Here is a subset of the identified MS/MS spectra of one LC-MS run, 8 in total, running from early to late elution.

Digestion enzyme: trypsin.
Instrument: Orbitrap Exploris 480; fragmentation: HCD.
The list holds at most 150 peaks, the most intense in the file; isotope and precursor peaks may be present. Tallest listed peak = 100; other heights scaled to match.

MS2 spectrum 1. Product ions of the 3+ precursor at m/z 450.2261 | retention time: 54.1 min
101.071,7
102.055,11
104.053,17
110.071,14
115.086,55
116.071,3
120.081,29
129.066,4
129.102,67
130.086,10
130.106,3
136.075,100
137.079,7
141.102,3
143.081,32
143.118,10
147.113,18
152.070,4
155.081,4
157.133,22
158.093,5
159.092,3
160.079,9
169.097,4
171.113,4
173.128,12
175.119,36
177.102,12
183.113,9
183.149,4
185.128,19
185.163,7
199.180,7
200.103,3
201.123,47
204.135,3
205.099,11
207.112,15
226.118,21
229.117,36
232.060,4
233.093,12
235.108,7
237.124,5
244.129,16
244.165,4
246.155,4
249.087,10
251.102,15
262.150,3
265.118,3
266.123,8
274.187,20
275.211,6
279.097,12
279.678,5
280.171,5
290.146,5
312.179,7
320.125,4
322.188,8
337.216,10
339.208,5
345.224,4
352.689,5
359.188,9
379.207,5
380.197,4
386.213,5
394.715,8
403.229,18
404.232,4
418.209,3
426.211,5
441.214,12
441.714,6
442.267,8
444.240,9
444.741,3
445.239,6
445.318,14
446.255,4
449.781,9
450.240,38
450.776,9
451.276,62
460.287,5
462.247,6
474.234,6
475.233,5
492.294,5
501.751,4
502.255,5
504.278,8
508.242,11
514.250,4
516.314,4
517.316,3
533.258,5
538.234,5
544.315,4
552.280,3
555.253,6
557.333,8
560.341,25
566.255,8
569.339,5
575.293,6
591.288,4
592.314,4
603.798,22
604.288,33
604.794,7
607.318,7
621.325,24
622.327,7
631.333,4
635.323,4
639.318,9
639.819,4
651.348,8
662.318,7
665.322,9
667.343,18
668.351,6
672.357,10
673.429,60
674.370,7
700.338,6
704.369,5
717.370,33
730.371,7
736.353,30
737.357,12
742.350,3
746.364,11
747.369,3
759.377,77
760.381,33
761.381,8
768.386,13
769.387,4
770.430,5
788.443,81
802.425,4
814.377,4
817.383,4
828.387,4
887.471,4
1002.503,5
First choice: AAGFDKPAETWR
Probability: 99%
PTMs: none
Residues the ladder does not order: T10-W11
Peaks accounted for: 102.055 = E immonium, 115.086 = a2, 120.081 = F immonium, 143.081 = b2, 158.093 = y1-NH3, 159.092 = W immonium, 175.119 = y1, 200.103 = b3, 320.125 = int(GFD), 380.197 = y6++, 444.240 = y7++, 444.741 = y7++ 13C, 462.247 = y3, 501.751 = y8++, 575.293 = y9++, 591.288 = y4, 603.798 = y10++, 639.318 = y11++, 639.819 = y11++ 13C, 662.318 = y5, 742.350 = y6-NH3, 759.377 = y6, 760.381 = y6 13C, 761.381 = y6 13C2, 887.471 = y7, 1002.503 = y8

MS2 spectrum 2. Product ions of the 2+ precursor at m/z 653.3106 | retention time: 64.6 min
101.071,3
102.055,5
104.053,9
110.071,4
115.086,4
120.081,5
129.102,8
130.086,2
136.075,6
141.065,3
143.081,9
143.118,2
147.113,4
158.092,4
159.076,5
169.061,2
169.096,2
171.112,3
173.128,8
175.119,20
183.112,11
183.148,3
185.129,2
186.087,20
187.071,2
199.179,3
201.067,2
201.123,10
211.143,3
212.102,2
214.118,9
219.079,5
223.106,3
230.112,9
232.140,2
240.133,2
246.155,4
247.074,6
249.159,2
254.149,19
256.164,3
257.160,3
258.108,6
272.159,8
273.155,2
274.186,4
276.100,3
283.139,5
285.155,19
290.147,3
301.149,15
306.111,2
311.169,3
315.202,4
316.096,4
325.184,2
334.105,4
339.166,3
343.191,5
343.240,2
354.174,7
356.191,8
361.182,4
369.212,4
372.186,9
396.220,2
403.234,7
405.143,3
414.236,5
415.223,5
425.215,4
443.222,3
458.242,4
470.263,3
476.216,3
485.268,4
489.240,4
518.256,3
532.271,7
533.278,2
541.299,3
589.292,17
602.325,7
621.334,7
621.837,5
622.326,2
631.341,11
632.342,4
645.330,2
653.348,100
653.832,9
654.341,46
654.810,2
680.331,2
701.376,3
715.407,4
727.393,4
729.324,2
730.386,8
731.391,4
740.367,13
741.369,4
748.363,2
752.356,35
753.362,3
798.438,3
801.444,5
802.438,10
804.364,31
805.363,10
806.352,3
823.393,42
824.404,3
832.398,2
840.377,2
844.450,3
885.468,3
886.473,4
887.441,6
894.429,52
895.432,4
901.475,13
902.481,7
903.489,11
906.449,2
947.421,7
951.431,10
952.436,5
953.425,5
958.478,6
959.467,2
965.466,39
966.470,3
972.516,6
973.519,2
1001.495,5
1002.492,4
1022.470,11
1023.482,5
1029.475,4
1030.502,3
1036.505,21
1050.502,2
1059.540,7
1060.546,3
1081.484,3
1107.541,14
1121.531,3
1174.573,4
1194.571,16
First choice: MDSAGNVVEIDR
Probability: 90%
PTMs: none
Residues the ladder does not order: N6-V7
Peaks accounted for: 102.055 = E immonium, 104.053 = M immonium, 158.092 = y1-NH3, 175.119 = y1, 219.079 = a2, 247.074 = b2, 290.147 = y2, 306.111 = a3, 316.096 = b3-H2O, 334.105 = b3, 403.234 = y3, 405.143 = b4, 532.271 = y4, 533.278 = y4 13C, 631.341 = y5, 632.342 = y5 13C, 844.450 = y7, 901.475 = y8, 902.481 = y8 13C, 972.516 = y9, 973.519 = y9 13C, 1059.540 = y10, 1060.546 = y10 13C, 1174.573 = y11

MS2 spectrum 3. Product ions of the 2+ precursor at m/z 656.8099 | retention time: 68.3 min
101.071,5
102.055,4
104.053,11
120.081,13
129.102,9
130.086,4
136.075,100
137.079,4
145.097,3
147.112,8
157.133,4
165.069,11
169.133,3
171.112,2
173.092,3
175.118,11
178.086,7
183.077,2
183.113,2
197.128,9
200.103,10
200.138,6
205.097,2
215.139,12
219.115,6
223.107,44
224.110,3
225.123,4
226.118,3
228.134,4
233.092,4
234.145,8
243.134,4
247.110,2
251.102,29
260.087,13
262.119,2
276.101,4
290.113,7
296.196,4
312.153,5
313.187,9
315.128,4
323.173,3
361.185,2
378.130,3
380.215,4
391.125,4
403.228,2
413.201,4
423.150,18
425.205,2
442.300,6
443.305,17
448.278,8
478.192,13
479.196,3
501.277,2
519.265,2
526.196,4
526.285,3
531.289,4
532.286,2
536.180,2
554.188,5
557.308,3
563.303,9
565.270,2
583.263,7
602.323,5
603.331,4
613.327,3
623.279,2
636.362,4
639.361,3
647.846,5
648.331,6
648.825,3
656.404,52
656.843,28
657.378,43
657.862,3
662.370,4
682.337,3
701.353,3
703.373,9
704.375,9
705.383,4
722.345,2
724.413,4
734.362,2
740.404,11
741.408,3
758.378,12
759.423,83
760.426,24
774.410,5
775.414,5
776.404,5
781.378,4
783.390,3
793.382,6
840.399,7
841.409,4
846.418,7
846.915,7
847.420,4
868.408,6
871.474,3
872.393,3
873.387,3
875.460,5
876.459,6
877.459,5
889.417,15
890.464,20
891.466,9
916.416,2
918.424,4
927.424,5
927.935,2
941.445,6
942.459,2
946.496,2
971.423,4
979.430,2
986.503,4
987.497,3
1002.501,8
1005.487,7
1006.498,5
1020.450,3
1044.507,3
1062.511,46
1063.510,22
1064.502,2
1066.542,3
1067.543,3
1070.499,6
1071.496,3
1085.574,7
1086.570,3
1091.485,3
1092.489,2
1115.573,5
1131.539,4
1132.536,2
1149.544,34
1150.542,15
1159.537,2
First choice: YSGDMPVDTLSK
Probability: 99%
PTMs: none
Residues the ladder does not order: T9-L10
Peaks accounted for: 104.053 = M immonium, 129.102 = y1-H2O, 130.086 = y1-NH3, 136.075 = Y immonium, 137.079 = Y immonium 13C, 147.112 = y1, 169.133 = int(PV-CO), 197.128 = int(PV), 215.139 = int(TL), 223.107 = a2, 224.110 = a2 13C, 233.092 = b2-H2O, 234.145 = y2, 251.102 = b2, 260.087 = int(SGD), 290.113 = b3-H2O, 312.153 = int(PVD), 323.173 = y6-NH3++, 380.215 = y7++, 391.125 = int(SGDM), 413.201 = int(PVDT), 423.150 = b4, 448.278 = y4, 526.196 = a5, 526.285 = int(PVDTL), 536.180 = b5-H2O, 554.188 = b5, 563.303 = y5, 662.370 = y6, 759.423 = y7, 760.426 = y7 13C, 890.464 = y8, 891.466 = y8 13C, 1005.487 = y9, 1006.498 = y9 13C, 1044.507 = y10-H2O, 1062.511 = y10, 1063.510 = y10 13C, 1131.539 = y11-H2O, 1132.536 = y11-H2O 13C, 1149.544 = y11, 1150.542 = y11 13C

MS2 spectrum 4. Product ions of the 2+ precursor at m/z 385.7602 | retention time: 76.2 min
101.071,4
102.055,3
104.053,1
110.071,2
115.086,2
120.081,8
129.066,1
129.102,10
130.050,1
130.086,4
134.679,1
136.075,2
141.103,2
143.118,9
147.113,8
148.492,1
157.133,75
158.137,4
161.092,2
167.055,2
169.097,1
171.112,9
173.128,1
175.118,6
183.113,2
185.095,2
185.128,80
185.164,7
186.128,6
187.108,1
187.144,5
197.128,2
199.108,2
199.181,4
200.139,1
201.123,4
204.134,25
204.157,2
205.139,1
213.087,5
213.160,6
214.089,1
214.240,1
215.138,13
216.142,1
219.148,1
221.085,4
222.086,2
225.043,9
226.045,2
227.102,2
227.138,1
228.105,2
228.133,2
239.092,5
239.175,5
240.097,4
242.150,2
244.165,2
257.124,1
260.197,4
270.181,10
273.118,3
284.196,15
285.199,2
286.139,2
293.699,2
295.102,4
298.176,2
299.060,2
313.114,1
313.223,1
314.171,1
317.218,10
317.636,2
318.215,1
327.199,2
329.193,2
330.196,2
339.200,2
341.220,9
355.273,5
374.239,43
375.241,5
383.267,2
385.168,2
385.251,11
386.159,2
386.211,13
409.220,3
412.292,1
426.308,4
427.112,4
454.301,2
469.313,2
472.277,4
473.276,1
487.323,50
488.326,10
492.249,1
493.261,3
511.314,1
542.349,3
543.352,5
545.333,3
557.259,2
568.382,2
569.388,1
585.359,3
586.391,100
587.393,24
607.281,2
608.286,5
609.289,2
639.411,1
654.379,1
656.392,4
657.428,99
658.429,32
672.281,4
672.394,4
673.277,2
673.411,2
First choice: IAVLGLGK
Probability: 99%
PTMs: none
Residues the ladder does not order: none
Peaks accounted for: 129.102 = y1-H2O, 130.086 = y1-NH3, 143.118 = int(AV-CO), 147.113 = y1, 157.133 = a2, 158.137 = a2 13C, 171.112 = int(AV), 185.128 = b2, 185.164 = int(VL-CO), 187.108 = y2-NH3, 204.134 = y2, 205.139 = y2 13C, 213.160 = int(VL), 228.133 = int(GLG), 244.165 = y5++, 270.181 = int(VLG), 284.196 = b3, 285.199 = b3 13C, 293.699 = y6++, 317.218 = y3, 341.220 = int(AVLG), 374.239 = y4, 375.241 = y4 13C, 383.267 = int(VLGL), 426.308 = a5, 454.301 = b5, 487.323 = y5, 488.326 = y5 13C, 586.391 = y6, 587.393 = y6 13C, 657.428 = y7, 658.429 = y7 13C

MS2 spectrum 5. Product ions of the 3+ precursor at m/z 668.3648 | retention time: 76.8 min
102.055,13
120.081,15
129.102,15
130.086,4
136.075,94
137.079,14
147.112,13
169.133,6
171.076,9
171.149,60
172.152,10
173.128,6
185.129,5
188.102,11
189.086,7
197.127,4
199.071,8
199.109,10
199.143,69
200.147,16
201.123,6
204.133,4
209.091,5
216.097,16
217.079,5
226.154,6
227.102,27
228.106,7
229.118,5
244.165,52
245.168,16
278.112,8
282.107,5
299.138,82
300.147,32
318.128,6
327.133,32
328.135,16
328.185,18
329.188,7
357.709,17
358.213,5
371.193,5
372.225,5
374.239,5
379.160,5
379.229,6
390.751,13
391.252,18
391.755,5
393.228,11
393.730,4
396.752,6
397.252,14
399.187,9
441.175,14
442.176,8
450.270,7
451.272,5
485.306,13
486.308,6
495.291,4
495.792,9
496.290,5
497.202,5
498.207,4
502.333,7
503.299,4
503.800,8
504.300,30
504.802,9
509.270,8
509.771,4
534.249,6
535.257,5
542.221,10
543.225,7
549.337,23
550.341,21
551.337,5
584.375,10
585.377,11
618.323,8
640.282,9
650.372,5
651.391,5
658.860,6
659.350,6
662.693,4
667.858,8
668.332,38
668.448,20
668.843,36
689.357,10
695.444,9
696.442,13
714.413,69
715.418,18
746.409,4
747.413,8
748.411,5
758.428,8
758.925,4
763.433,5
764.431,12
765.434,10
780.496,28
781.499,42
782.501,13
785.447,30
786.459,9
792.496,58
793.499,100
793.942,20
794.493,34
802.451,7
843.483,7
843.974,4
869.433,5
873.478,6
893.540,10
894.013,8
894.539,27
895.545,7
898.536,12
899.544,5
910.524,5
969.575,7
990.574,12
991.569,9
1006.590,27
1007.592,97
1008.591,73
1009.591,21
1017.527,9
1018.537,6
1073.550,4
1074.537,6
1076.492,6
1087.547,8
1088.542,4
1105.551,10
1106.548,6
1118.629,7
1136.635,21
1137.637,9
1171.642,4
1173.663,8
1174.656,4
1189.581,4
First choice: ESTVADKVGFALAPDKGLGK
Probability: 99%
PTMs: none
Residues the ladder does not order: E1-S2, D6-V8, G9-F10, P14-D15, G17-L18
Peaks accounted for: 102.055 = a1, 120.081 = F immonium, 129.102 = y1-H2O, 130.086 = y1-NH3, 147.112 = y1, 189.086 = a2, 199.071 = b2-H2O, 204.133 = y2, 217.079 = b2, 318.128 = b3, 357.709 = y7++, 358.213 = y7++ 13C, 374.239 = y4, 393.228 = y8++, 393.730 = y8++ 13C, 399.187 = b4-H2O, 485.306 = y5-NH3, 486.308 = y5-NH3 13C, 502.333 = y5, 662.693 = parent-NH3+++, 714.413 = y7, 715.418 = y7 13C, 758.428 = y15++, 758.925 = y15++ 13C, 785.447 = y8, 793.942 = y16++, 843.483 = y17++, 869.433 = b9-H2O, 894.013 = y18++, 898.536 = y9, 899.544 = y9 13C, 969.575 = y10, 1087.547 = b11-H2O, 1088.542 = b11-H2O 13C, 1105.551 = b11, 1106.548 = b11 13C, 1173.663 = y12
Likely interfering peptide: YYNTPPAIAVPK (2+), giving 244.165 = y2, 327.133 = b2, 441.175 = b3, 542.221 = b4, 695.444 = y7, 792.496 = y8, 893.540 = y9, 1007.592 = y10

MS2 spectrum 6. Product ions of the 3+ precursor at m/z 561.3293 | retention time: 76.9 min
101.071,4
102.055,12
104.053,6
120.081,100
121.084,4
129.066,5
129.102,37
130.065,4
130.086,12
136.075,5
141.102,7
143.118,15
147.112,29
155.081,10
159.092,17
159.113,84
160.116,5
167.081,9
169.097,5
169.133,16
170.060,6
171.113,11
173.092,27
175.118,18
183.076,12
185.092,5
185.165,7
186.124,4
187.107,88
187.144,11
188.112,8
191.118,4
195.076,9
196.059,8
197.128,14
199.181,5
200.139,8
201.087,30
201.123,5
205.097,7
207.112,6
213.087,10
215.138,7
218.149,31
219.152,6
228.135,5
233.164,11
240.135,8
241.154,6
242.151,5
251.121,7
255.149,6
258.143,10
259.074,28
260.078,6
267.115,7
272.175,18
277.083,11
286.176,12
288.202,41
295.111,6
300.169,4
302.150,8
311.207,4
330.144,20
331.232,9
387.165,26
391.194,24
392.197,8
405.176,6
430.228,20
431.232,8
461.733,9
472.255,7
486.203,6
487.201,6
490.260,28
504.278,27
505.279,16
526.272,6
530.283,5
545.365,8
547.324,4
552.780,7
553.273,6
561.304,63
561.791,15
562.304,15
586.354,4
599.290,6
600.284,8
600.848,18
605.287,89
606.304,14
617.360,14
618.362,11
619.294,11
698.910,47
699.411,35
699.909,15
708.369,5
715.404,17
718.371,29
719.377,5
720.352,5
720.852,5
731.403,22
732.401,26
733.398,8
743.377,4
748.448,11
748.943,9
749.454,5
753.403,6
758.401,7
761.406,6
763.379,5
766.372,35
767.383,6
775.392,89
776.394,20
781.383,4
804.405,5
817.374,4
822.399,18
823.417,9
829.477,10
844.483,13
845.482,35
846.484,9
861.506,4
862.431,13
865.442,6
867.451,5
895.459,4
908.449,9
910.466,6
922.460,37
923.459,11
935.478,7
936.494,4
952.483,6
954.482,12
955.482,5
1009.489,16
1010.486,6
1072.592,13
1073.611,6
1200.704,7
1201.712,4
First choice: SVVPVKDQNGLTILAK
Probability: 90%
PTMs: none
Residues the ladder does not order: S1-V2, P4-V5, D7-L11, T12-I13
Peaks accounted for: 101.071 = Q immonium, 129.102 = y1-H2O, 130.086 = y1-NH3, 147.112 = y1, 159.113 = a2, 160.116 = a2 13C, 169.097 = b2-H2O, 187.107 = b2, 188.112 = b2 13C, 200.139 = y2-H2O, 201.123 = y2-NH3, 218.149 = y2, 219.152 = y2 13C, 286.176 = b3, 331.232 = y3, 545.365 = y5, 600.848 = y11++, 698.910 = y13++, 699.411 = y13++ 13C, 699.909 = y13++ 13C2, 748.448 = y14++, 748.943 = y14++ 13C, 1072.592 = y10, 1200.704 = y11, 1201.712 = y11 13C
Likely interfering peptide: EAFGIDSDIR (2+), giving 175.118 = y1, 201.087 = b2, 288.202 = y2, 405.176 = b4, 490.260 = y4, 605.287 = y5, 718.371 = y6, 775.392 = y7, 922.460 = y8

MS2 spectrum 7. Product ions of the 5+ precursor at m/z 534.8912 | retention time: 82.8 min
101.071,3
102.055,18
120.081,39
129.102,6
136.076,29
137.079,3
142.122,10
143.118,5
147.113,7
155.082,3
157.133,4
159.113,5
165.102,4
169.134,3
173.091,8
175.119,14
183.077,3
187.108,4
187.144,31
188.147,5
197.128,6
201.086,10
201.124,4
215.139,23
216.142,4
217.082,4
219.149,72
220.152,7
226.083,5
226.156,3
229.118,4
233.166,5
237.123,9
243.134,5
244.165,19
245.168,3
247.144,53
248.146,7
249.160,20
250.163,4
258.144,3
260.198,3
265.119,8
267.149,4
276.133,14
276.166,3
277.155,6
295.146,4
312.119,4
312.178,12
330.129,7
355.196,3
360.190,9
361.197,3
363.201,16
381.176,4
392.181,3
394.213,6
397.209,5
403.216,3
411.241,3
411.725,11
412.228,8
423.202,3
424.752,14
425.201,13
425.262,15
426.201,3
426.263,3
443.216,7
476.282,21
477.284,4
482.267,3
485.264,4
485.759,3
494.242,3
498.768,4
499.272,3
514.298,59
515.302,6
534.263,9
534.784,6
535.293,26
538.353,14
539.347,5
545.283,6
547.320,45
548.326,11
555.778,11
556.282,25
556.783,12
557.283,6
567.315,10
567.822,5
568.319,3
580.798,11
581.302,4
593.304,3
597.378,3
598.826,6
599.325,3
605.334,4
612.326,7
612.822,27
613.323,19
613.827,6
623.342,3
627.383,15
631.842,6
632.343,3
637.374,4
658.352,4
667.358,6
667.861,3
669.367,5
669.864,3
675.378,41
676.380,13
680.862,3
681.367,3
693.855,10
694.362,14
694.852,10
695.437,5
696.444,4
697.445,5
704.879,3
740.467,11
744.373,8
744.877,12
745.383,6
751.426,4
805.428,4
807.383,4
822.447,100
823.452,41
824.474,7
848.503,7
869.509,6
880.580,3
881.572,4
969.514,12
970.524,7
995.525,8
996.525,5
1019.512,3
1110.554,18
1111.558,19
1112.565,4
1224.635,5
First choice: LDYRPVHTELIAEGIDPHKIEPK
Probability: 90%
PTMs: none
Residues the ladder does not order: L1-D2, R4-E9, G14-I15, P17-I20
Peaks accounted for: 102.055 = E immonium, 129.102 = y1-H2O, 136.076 = Y immonium, 137.079 = Y immonium 13C, 147.113 = y1, 187.108 = y3++, 201.124 = a2, 226.156 = y2-H2O, 229.118 = b2, 244.165 = y2, 245.168 = y2 13C, 355.196 = y3-H2O, 392.181 = b3, 424.752 = y7++, 482.267 = y8++, 556.282 = b9++, 556.783 = b9++ 13C, 557.283 = b9++ 13C2, 567.315 = y10++, 567.822 = y10++ 13C, 568.319 = y10++ 13C2, 612.822 = b10++, 613.323 = b10++ 13C, 613.827 = b10++ 13C2, 631.842 = y11++, 632.343 = y11++ 13C, 658.352 = y12-H2O++, 667.358 = y12++, 667.861 = y12++ 13C, 669.367 = b11++, 669.864 = b11++ 13C, 704.879 = b12++, 848.503 = y7, 1111.558 = b9, 1112.565 = b9 13C, 1224.635 = b10

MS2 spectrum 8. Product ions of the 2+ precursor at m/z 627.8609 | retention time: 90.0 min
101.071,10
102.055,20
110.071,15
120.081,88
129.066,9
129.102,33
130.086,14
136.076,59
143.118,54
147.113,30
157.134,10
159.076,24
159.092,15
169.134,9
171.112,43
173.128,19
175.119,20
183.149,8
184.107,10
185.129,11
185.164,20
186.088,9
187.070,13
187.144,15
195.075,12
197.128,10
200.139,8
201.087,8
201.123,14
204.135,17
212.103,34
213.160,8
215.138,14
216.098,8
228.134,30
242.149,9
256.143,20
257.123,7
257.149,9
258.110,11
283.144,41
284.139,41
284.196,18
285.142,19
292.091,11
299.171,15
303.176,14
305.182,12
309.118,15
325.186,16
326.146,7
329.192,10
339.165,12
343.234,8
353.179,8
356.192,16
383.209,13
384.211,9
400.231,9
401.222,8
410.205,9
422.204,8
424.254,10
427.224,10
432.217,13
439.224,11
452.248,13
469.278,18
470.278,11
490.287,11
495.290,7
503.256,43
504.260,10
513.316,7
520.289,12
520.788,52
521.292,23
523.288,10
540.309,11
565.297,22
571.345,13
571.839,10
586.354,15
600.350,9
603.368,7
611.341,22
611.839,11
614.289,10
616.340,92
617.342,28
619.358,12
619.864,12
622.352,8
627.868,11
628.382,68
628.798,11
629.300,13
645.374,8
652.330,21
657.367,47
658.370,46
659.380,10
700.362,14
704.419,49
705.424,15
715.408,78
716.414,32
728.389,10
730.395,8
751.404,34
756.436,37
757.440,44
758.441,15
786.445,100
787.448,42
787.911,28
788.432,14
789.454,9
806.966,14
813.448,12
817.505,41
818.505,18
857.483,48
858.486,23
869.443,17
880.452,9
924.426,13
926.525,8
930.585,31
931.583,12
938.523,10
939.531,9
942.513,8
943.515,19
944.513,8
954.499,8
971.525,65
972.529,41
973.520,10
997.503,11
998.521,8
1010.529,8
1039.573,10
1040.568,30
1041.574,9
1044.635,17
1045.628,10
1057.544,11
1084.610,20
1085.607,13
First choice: GILNAAVIAEAGR
Probability: 99%
PTMs: none
Residues the ladder does not order: G1-I2, A11-G12
Peaks accounted for: 102.055 = E immonium, 143.118 = a2, 171.112 = b2, 175.119 = y1, 242.149 = int(AAV), 257.123 = int(NAA), 258.110 = int(EAG), 284.196 = b3, 299.171 = int(LNA), 303.176 = y3, 356.192 = int(NAAV), 432.217 = y4, 452.248 = b5-NH3, 469.278 = b5, 470.278 = b5 13C, 503.256 = y5, 504.260 = y5 13C, 523.288 = b6-NH3, 540.309 = b6, 616.340 = y6, 617.342 = y6 13C, 622.352 = b7-NH3, 715.408 = y7, 716.414 = y7 13C, 786.445 = y8, 787.448 = y8 13C, 857.483 = y9, 858.486 = y9 13C, 954.499 = y10-NH3, 971.525 = y10, 972.529 = y10 13C, 1084.610 = y11, 1085.607 = y11 13C
Likely interfering peptide: NPNLITLETIK (2+), giving 147.113 = y1, 212.103 = b2, 326.146 = b3, 490.287 = y4, 603.368 = y5, 704.419 = y6, 817.505 = y7, 930.585 = y8, 1044.635 = y9